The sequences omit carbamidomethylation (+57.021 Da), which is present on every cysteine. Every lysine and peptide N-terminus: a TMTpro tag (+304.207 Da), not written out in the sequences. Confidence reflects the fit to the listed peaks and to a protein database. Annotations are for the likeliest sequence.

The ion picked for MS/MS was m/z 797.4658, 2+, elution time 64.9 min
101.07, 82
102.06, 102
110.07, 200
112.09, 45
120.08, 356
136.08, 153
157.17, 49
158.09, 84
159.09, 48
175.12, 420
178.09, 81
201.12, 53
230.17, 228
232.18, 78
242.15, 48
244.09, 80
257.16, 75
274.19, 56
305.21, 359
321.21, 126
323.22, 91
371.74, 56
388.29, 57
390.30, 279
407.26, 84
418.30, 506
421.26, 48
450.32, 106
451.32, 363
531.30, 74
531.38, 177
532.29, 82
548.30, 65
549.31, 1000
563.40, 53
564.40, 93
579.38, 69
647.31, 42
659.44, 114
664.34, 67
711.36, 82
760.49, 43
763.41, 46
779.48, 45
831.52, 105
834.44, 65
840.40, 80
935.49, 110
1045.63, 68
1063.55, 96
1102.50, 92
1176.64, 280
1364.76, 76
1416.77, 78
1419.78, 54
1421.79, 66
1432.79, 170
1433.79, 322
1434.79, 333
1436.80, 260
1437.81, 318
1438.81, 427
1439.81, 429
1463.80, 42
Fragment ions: 101.07 (immonium Q); 112.09 (immonium R-NH3); 120.08 (immonium F); 158.09 (y1-NH3); 175.12 (y1); 242.15 (int(IQ)); 244.09 (int(DQ)); 257.16 (y2-NH3); 274.19 (y2); 305.21 (tag ion); 390.30 (a1); 418.30 (b1); 421.26 (y3); 531.30 (y4-H2O); 531.38 (b2); 549.31 (y4); 647.31 (y5-NH3); 659.44 (b3); 664.34 (y5); 760.49 (b4); 763.41 (y6); 831.52 (b5); 834.44 (y7); 935.49 (y8); 1045.63 (b7); 1063.55 (y9); 1176.64 (y10)
Candidate sequences:
1. IIQTAVDQFVR (99%)
Theoretical neutral mass: 1592.9211 Da
Organism: Homo sapiens
Termini: one end was not made by the enzyme

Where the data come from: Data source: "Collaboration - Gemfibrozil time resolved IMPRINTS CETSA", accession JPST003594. The biological source of the sample is Homo sapiens. Recorded for this sample: strain: PC3; fraction: 18. Proteolysis: trypsin. Note that the data were acquired on Q Exactive with HCD fragmentation.